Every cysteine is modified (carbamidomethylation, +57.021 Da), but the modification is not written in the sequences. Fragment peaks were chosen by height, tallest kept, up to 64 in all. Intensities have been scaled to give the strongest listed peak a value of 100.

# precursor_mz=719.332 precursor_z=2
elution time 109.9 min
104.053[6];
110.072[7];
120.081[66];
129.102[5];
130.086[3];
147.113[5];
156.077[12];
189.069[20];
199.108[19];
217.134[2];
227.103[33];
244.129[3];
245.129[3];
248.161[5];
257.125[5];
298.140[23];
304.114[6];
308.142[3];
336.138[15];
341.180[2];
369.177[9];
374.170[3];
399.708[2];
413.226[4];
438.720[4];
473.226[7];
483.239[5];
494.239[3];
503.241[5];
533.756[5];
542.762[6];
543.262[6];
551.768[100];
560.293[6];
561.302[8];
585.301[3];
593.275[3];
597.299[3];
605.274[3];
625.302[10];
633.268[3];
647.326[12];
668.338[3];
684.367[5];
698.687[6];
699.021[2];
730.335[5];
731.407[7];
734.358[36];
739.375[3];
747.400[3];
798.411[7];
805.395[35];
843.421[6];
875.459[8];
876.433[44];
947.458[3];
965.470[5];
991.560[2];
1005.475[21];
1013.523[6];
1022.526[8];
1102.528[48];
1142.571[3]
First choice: MGFPEAASSFRTH
P(correct): 99%
Modifications: none
Cleavages seen: 11 of 12
Protein match: Sterol carrier protein 2 (SCP2, P22307)
Location: 405-417
Stretches of unproven order: M1-G2
Peaks accounted for:
m/z 156.077: y1
m/z 257.125: y2
m/z 413.226: y3
m/z 560.293: y4
m/z 647.326: y5
m/z 734.358: y6
m/z 805.395: y7
m/z 876.433: y8
m/z 438.720: y8²⁺
m/z 1005.475: y9
m/z 503.241: y9²⁺
m/z 1102.528: y10
m/z 551.768: y10²⁺
m/z 625.302: y11²⁺
m/z 189.069: b2
m/z 336.138: b3
m/z 633.268: b6
m/z 543.262: y4-NH3
m/z 494.239: y9-H2O²⁺
m/z 542.762: y10-H2O²⁺
m/z 308.142: a3
m/z 605.274: a6
m/z 199.108: internal PE-CO
m/z 217.134: internal FP-CO
m/z 227.103: internal PE
m/z 245.129: internal FP
m/z 298.140: internal PEA
m/z 369.177: internal PEAA
m/z 374.170: internal FPE
m/z 104.053: imm. M
m/z 110.072: imm. H
m/z 120.081: imm. F

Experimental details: The biological material was derived from Homo sapiens. Sample conditions: method: Q Exactive, LC-MS/MS. Note that fragmentation was by HCD.